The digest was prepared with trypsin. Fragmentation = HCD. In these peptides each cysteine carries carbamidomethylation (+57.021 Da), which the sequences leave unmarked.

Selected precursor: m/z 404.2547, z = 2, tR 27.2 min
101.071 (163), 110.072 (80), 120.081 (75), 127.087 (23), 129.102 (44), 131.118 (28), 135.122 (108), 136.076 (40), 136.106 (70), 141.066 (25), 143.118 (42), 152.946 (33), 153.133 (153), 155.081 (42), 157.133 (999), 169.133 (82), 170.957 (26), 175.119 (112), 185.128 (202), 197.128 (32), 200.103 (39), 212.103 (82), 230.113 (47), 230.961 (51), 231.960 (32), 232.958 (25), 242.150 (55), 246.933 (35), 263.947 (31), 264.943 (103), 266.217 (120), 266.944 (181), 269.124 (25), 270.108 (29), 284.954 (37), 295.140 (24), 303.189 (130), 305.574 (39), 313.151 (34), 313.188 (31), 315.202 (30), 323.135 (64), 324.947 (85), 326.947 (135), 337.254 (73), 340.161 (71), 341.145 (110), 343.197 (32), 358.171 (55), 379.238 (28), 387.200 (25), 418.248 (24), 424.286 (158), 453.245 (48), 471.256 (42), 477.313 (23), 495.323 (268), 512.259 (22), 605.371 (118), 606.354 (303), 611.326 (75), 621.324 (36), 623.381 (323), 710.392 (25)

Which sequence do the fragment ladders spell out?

Precursor m/z 404.2547 at 2+ works out to 806.495 Da neutral mass.

y series from the C-terminal end, starting value H2O + H+ (19.018):
y1 153.133: +134.115 = K(+6.02)
y2 266.217: +113.084 = L/I
y3 337.254: +71.037 = A
y4 424.286: +87.032 = S
y5 495.323: +71.037 = A
y6 623.381: +128.058 = Q
MH+ - last y ion: 184.12 = a gap (could be A + L/I, in either order)

In the b series, reading runs from the N-terminus and begins at a proton (1.007):
b2 185.128: +184.121 = a gap (could be A + L/I, in either order)
b3 313.188: +128.060 = Q
b5 471.256: +158.068 = a gap (could be A + S, or G + T, in either order)
Last b ion to whole peptide (MH+, less water): 318.24 = an unassigned stretch

These steps get as far as [184.121]QASALK(+6.02), leaving the gaps open. L stands for leucine or isoleucine, which have the same mass.

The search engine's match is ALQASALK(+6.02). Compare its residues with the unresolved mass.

184.121 Da is AL, whose residues add up to 184.121.
Total: 806.496 Da calculated, 806.495 Da from the precursor.

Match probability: 99%
Peaks accounted for: 101.071 imm(Q); 135.122 y1-H2O; 136.106 y1-NH3; 153.133 y1; 157.133 a2; 185.128 b2; 200.103 int(QA); 212.103 int(ASA-H2O); 230.113 int(ASA); 242.150 int(LQ); 266.217 y2; 303.189 y6-H2O++; 313.188 b3; 337.254 y3; 343.197 int(ASAL); 358.171 int(QASA); 424.286 y4; 453.245 b5-H2O; 471.256 b5; 477.313 y5-H2O; 495.323 y5; 605.371 y6-H2O; 606.354 y6-NH3; 623.381 y6